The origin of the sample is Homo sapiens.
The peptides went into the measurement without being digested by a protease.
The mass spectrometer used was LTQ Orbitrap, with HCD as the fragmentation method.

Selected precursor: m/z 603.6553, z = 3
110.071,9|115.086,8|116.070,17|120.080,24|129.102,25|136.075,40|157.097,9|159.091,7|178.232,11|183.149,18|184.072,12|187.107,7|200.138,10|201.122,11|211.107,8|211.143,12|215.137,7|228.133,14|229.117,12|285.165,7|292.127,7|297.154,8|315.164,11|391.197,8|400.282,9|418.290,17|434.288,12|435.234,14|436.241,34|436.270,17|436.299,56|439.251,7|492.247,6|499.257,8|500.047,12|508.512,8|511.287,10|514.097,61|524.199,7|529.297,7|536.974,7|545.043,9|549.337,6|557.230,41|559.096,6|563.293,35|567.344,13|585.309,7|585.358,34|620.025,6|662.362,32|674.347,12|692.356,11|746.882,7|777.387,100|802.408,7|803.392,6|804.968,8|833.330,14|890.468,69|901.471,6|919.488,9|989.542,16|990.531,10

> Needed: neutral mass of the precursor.
Neutral mass: 1807.944 Da; formula: (m/z − 1.00728) × 3.

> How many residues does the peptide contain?
The peptide has 15 residues.

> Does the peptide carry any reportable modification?
Modifications to report: none.

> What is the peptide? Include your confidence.
LNSLTYQVLDVQRYP
Conf.: 0.99

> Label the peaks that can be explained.
mz,ion
116.070,y_1
136.075,immonium Y
200.138,a_2
201.122,int SL
211.107,b_2-NH3
215.137,int LT
228.133,b_2
229.117,int LD
285.165,int QR
292.127,int YQ
297.154,b_3-H2O
315.164,b_3
391.197,int YQV
435.234,y_3
492.247,int TYQV
511.287,b_5-H2O
529.297,b_5
563.293,y_4
662.362,y_5
674.347,b_6-H2O
692.356,b_6
777.387,y_6
802.408,b_7-H2O
803.392,b_7-NH3
890.468,y_7
901.471,b_8-H2O
919.488,b_8
989.542,y_8